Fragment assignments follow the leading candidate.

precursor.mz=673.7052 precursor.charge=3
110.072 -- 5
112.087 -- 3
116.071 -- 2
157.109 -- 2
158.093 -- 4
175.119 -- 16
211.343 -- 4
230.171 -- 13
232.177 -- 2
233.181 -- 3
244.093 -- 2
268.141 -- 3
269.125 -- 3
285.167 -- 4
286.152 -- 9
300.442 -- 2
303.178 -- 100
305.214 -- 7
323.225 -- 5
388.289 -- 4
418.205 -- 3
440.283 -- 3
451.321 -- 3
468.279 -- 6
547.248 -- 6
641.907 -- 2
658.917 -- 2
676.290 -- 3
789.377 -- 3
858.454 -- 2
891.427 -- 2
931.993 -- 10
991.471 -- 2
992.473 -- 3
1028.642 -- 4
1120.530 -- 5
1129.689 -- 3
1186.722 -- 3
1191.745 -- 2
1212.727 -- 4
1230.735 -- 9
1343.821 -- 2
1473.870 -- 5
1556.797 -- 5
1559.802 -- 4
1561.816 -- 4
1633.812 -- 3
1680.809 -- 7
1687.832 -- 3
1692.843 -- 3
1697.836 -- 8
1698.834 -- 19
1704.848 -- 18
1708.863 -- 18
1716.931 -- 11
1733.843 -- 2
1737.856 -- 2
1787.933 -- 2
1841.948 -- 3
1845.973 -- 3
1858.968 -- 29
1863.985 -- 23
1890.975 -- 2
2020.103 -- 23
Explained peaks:
y1 175.119
y2 303.178
y3 418.205
y4 547.248
y5 676.290
y6 789.377
y8 991.471
b1 468.279
b3 1028.642
b4 1129.689
b5 1230.735
b6 1343.821
b9 1716.931
y1-H2O 157.109
y1-NH3 158.093
y2-H2O 285.167
y2-NH3 286.152
b5-H2O 1212.727
a1 440.283
internal DQ 244.093
Imm-R-NH3 112.087
whole tag 305.214
y8 13C 992.473
Match: [TMTpro]-YK[TMTpro]QTTIEEDQR
Reliability: high, 99%
PTMs: a TMTpro tag on the N-terminus and a TMTpro tag on K2 | Formula: C75[13C]14H145N19[15N]4O29 | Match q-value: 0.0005 | Protein match: Titin (TTN, Q8WZ42) | Protein's organism: Homo sapiens

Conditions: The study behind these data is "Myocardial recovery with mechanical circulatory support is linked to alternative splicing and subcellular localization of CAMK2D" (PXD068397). The sample comes from Homo sapiens. The enzyme used for digestion was trypsin. Run on Q Exactive HF-X. The software merged each recognised isotope cluster into one peak at charge 1.